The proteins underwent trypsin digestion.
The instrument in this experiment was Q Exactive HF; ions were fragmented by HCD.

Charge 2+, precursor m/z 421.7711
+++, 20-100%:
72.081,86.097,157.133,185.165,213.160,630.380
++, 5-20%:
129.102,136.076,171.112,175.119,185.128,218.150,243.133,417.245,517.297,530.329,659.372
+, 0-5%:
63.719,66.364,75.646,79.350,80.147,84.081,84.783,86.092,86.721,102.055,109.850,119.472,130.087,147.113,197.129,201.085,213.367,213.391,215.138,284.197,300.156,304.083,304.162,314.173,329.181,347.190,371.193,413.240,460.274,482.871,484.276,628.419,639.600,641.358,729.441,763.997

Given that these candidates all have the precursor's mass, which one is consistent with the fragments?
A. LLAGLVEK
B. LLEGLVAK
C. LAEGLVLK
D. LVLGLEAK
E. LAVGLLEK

D, that is, LVLGLEAK. Matched b and y fragment ions: 2 for A, 4 for B, 6 for C, 8 for D and 4 for E.

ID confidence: 0.99
Interpreted peaks: 72.081 (V immonium) | 84.081 (K-NH3 immonium) | 86.097 (L/I immonium) | 102.055 (E immonium) | 129.102 (y1-H2O) | 130.087 (y1-NH3) | 147.113 (y1) | 171.112 (LG internal) | 185.165 (a2) | 201.085 (EA internal) | 213.160 (b2) | 215.138 (LE-CO internal) | 218.150 (y2) | 243.133 (LE internal) | 284.197 (LGL internal) | 300.156 (GLE internal) | 314.173 (LEA internal) | 329.181 (y3-H2O) | 347.190 (y3) | 371.193 (GLEA internal) | 413.240 (LGLE internal) | 460.274 (y4) | 517.297 (y5) | 630.380 (y6) | 729.441 (y7)